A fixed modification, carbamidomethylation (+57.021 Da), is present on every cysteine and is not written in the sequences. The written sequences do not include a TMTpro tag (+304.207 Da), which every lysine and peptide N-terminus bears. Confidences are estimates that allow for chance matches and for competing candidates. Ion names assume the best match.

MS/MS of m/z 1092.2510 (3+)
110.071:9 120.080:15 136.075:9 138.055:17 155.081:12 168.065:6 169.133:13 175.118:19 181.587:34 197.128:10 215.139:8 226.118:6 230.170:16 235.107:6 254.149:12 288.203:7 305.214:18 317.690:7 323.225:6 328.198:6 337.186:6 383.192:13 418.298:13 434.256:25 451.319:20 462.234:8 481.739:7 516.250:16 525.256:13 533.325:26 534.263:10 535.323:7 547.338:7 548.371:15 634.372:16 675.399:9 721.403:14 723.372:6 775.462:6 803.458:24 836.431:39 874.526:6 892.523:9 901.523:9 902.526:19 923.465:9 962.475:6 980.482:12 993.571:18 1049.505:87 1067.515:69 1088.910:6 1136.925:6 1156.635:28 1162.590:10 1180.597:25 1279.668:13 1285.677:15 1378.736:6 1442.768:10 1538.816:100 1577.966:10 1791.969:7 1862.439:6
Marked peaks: [(175.118, "y1 +R"), (288.203, "y2 +L"), (892.523, "y7"), (993.571, "y8 +T"), (1156.635, "y9 +Y"), (1285.677, "y10 +E"), (1538.816, "y13 +PGV"), (434.256, "b1 +E"), (533.325, "b2 +V"), (634.372, "b3 +T"), (721.403, "b4 +S"), (836.431, "b5 +D"), (923.465, "b6 +S"), (980.482, "b7 +G"), (1067.515, "b8 +S"), (1180.597, "b9 +I"), (1279.668, "b10 +V"), (1378.736, "b11 +V"), (1791.969, "y16-H2O"), (962.475, "b7-H2O"), (1049.505, "b8-H2O"), (1162.590, "b9-H2O"), (155.081, "int(PG)"), (197.128, "int(LT-H2O)"), (215.139, "int(LT)"), (254.149, "int(PGV)"), (383.192, "int(PGVE)"), (136.075, "immonium Y"), (305.214, "intact tag")]
Leading candidate: EVTSDSGSIVVSGLTPGVEYTYTIQVLR
Probability correct: 99%
Mass error: +0.2 ppm
Share of listed intensity explained: 63%
Backbone bonds with an ion: 18 of 27
Protein match: Fibronectin (Fn1, P11276)
Neutral mass: 3273.731 Da

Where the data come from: Material from Mus musculus was analysed. The sample: material: chondrocytes; extract: total protein (unenriched); fraction: 03. Protein digestion was performed with trypsin. The data come from Orbitrap Fusion Lumos.